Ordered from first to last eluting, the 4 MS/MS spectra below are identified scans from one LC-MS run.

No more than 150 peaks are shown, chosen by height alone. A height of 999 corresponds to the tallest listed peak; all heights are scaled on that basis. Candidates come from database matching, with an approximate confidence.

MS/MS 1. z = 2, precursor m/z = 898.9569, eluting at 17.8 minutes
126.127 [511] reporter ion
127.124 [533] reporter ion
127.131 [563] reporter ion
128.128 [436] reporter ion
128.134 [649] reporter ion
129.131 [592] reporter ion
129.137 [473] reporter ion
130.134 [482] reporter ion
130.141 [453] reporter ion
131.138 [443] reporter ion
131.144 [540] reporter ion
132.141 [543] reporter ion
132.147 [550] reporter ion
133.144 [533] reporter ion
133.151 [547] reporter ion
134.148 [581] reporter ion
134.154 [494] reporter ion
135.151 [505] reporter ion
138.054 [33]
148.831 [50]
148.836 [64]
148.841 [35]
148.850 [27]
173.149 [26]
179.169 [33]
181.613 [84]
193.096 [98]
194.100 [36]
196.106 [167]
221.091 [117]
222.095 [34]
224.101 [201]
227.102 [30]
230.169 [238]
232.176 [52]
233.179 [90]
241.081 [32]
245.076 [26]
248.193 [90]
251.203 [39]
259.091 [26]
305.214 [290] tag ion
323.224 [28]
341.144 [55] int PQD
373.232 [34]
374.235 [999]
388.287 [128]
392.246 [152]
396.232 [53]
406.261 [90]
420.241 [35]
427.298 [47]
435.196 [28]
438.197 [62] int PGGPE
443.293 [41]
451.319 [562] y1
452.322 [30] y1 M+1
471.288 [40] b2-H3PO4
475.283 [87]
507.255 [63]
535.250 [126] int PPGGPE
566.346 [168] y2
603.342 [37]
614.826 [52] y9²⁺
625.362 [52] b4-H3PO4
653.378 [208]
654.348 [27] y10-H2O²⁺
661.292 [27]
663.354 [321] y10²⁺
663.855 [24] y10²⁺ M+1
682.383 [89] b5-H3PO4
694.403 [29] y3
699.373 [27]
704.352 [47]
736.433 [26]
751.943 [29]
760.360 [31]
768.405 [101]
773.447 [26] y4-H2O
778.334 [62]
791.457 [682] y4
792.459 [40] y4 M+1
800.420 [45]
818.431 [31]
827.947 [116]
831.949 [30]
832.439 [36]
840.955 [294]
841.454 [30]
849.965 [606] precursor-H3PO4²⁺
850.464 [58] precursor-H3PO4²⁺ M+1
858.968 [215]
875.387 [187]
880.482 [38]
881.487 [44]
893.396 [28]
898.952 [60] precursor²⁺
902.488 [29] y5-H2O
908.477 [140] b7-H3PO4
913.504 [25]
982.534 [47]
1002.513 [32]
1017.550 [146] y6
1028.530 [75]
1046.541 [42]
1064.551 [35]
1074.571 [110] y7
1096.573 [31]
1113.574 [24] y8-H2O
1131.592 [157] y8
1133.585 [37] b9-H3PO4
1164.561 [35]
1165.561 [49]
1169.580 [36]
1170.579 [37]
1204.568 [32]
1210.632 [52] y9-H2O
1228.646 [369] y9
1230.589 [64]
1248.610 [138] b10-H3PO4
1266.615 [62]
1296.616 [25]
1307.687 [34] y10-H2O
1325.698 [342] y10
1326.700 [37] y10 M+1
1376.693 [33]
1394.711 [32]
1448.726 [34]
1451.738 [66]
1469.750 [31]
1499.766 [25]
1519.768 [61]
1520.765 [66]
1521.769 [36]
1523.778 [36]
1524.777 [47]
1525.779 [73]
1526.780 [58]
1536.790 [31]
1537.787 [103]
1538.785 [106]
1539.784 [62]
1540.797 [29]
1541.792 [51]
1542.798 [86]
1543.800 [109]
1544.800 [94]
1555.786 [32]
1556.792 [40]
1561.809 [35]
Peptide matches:
* (tmtpro)-S(ph)PPGGPEPQDK(tmtpro), almost certain
Modifications: a TMTpro tag on the N-terminus, phosphorylation on S1 and a TMTpro tag on K11
Theoretical neutral mass: 1795.9003 Da
From protein: Caspase recruitment domain-containing protein 10 (CARD10, Q9BWT7)

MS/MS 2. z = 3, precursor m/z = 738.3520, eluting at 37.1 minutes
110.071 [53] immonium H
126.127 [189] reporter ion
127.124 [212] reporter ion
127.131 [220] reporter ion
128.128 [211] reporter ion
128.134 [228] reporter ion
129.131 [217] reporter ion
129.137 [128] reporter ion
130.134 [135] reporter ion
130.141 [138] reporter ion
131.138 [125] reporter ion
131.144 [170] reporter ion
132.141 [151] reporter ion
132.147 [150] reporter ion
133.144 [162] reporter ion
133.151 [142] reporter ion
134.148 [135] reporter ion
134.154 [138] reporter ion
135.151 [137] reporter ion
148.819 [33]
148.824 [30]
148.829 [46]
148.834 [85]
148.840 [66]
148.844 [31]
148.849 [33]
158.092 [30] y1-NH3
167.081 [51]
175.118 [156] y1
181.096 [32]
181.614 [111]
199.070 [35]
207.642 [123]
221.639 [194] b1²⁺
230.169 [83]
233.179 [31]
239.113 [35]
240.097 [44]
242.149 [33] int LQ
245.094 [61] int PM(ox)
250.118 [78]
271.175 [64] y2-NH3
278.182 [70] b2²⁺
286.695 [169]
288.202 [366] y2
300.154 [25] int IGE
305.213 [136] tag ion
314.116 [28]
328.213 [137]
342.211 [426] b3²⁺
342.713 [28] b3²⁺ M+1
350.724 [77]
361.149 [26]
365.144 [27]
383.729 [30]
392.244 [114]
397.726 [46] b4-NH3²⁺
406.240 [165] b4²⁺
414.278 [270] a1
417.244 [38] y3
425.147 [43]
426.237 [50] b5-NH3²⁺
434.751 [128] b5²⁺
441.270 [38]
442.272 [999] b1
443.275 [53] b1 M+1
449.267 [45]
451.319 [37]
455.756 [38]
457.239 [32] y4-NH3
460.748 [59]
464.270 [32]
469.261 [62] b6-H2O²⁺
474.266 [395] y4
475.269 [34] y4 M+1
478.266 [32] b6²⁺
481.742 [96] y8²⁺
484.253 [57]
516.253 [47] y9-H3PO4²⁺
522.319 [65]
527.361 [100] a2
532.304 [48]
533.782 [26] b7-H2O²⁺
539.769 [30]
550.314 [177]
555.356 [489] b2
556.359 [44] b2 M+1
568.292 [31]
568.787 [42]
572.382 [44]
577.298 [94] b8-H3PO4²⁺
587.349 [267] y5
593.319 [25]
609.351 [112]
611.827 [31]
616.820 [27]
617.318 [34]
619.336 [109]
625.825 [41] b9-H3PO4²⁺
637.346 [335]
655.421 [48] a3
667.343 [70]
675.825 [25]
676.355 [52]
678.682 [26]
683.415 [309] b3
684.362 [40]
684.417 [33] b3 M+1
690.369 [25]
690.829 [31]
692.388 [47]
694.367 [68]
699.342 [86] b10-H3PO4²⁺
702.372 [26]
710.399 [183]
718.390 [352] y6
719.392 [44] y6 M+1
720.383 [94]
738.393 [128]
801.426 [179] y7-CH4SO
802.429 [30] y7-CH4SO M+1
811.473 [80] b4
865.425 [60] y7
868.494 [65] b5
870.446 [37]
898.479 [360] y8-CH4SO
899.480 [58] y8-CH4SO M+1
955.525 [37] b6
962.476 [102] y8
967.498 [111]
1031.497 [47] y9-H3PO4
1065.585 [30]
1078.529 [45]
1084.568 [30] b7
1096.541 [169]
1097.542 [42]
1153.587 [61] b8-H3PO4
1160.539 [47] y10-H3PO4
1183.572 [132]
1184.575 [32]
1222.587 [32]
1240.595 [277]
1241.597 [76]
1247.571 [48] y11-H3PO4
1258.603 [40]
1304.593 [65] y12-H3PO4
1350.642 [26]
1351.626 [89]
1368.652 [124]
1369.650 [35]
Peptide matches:
* (tmtpro)-HLQQGSES(ph)PM(ox)MIGELR, almost certain
Modifications: a TMTpro tag on the N-terminus, phosphorylation on S8 and oxidation on M10
Theoretical neutral mass: 2212.0342 Da
From protein: Ubiquitin carboxyl-terminal hydrolase 24 (USP24, Q9UPU5)

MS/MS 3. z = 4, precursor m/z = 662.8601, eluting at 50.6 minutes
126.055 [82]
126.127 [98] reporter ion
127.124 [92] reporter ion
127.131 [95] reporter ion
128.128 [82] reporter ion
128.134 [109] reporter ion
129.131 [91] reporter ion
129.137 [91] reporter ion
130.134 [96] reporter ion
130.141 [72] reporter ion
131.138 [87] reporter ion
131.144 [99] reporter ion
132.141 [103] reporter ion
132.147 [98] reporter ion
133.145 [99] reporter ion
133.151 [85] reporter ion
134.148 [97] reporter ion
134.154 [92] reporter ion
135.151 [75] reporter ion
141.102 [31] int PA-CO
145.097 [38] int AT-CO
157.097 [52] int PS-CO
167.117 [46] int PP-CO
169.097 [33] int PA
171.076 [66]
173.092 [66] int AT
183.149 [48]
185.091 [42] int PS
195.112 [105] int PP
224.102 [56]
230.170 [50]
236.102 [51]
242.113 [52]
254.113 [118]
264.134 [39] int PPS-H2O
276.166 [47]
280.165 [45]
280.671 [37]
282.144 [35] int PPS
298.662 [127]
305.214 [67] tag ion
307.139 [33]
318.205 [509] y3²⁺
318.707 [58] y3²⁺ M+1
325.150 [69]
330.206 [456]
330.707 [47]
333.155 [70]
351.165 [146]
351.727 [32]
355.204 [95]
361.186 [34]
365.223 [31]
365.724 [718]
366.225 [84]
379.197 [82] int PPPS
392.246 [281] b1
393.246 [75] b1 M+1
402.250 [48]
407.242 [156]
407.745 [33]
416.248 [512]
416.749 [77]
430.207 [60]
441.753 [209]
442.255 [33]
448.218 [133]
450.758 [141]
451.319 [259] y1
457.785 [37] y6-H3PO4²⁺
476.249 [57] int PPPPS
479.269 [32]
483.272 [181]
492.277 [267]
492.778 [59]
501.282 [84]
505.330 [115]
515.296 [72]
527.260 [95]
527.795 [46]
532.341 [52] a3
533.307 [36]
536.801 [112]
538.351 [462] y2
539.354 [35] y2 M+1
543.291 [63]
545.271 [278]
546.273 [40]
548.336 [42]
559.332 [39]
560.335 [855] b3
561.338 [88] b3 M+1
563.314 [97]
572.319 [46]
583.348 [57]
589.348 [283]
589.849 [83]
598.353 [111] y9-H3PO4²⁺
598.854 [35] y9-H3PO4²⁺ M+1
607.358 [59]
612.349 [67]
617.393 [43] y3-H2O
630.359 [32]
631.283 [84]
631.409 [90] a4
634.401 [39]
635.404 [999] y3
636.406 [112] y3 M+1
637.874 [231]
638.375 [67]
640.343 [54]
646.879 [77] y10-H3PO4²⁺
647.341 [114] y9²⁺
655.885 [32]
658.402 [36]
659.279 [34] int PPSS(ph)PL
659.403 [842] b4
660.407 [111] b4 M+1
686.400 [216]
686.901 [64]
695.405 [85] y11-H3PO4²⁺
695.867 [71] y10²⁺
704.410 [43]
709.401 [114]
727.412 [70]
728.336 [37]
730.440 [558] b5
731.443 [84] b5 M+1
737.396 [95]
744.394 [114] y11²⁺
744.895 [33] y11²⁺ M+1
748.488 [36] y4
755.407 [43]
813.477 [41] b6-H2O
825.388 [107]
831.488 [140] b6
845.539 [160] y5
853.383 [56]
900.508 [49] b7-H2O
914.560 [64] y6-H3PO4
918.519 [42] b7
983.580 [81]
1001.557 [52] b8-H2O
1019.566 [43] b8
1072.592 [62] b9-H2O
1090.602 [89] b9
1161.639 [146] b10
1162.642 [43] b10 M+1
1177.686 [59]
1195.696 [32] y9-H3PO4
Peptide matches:
* (tmtpro)-SPAVATSTAAPPPPSS(ph)PLPSK(tmtpro), highly likely
Modifications: a TMTpro tag on the N-terminus, phosphorylation on S16 and a TMTpro tag on K21
Theoretical neutral mass: 2647.4119 Da
From protein: Ubiquitin-associated protein 2-like (UBAP2L, Q14157)

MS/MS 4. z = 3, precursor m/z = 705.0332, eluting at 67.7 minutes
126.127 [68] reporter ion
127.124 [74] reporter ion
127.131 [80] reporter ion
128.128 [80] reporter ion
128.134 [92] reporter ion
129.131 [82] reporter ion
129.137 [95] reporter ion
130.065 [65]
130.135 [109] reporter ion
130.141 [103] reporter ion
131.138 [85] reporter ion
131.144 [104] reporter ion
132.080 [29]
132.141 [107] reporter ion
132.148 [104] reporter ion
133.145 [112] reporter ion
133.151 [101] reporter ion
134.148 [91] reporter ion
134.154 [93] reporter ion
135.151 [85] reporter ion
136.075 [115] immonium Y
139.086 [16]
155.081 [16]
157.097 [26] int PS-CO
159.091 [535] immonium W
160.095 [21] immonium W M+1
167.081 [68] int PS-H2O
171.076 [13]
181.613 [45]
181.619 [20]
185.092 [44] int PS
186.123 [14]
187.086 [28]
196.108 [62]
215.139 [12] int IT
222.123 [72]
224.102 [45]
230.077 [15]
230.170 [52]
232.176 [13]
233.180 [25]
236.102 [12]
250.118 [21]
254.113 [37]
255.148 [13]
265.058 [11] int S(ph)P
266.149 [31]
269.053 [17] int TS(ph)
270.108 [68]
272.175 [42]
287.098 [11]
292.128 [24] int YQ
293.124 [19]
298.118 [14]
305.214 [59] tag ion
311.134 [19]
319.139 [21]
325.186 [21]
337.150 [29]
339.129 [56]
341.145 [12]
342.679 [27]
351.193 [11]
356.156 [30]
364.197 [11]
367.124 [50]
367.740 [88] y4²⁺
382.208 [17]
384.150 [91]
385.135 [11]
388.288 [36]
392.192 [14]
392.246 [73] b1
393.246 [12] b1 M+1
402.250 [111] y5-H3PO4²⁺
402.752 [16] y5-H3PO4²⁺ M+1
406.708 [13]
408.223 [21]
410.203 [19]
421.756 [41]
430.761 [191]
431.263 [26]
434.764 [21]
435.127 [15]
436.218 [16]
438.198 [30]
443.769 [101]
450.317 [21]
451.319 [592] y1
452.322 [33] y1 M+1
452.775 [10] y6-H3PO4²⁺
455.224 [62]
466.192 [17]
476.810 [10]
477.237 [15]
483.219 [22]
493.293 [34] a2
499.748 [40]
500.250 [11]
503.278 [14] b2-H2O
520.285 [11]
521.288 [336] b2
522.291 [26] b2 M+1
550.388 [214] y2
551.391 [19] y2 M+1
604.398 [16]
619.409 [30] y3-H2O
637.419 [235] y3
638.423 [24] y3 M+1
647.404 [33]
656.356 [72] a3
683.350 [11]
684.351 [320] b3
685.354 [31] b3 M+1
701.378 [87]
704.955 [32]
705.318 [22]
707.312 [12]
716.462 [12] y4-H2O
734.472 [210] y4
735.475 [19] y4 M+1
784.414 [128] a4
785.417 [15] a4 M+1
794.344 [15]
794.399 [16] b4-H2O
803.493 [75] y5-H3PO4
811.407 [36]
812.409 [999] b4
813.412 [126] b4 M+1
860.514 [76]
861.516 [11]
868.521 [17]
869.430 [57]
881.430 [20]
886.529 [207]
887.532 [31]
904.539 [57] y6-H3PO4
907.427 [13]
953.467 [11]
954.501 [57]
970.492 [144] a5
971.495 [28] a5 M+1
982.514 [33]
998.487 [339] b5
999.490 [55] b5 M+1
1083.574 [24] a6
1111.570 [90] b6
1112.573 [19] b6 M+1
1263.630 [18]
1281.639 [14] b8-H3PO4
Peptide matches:
* (tmtpro)-SEYQWITS(ph)PSVK(tmtpro), almost certain
Modifications: a TMTpro tag on the N-terminus, phosphorylation on S8 and a TMTpro tag on K12
Theoretical neutral mass: 2112.0790 Da
From protein: Centrosomal protein of 78 kDa (CEP78, Q5JTW2)

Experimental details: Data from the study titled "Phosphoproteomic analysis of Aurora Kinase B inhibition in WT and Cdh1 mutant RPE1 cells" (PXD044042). Species sampled: Homo sapiens. Urea lysis, reduction/alkylation, LysC/trypsin digestion, TMT16 labelling, pooling, Fe-NTA phosphopeptide enrichment, StageTip desalting; hrMS2 on Orbitrap Eclipse (flow-through fractionated by basic reverse phase for RTS-SPS-MS3). Experimental condition: strain: RPE1; material: cells; tmt mix: wild type and Cdh1 mutant, barasertib and untreated. The protease used was trypsin. Acquisition: HCD on Orbitrap Eclipse.